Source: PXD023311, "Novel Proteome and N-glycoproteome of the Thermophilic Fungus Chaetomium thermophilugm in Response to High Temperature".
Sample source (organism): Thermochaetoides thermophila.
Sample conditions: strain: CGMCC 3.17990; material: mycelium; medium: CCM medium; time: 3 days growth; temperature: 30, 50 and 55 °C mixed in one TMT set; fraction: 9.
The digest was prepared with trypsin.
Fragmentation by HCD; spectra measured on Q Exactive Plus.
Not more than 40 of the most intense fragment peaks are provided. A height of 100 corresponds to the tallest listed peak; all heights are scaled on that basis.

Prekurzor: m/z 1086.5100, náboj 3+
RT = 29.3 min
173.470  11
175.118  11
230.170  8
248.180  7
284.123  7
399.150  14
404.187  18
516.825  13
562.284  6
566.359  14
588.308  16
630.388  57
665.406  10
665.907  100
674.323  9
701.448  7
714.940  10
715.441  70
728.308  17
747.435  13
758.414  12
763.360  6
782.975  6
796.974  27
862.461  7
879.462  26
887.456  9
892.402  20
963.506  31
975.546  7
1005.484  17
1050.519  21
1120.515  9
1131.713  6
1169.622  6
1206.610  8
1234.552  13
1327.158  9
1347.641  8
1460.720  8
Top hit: [TMT6plex]-SGGMSNELN[Deamidated]NIISQC[Carbamidomethyl]TDGVYEGIAIGGDR, strong
Mods: a TMT 6/10/11-plex tag on the N-terminus, deamidation on N9 and carbamidomethylation on C15; Mass error: -3.0 ppm; Matched intensity: 28%; Cleavages seen: 15 of 28; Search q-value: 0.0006; Organism: Chaetomium thermophilum; Measured neutral mass: 3256.508 Da; Residues whose order the peaks leave open: S1-M4, S5-N6, S13-D17, G18-V19, G22-I23, A24-I25, G26-D28
Ion assignments:
y1: 175.118
y4: 404.187
y6: 588.308
y8: 758.414
y9: 887.456
y10: 1050.519
y12: 1206.610
b4: 562.284
b6: 763.360
b7: 892.402
b8: 1005.484
b9: 1120.515
b10: 1234.552
b11: 1347.641
b12: 1460.720
intact tag: 230.170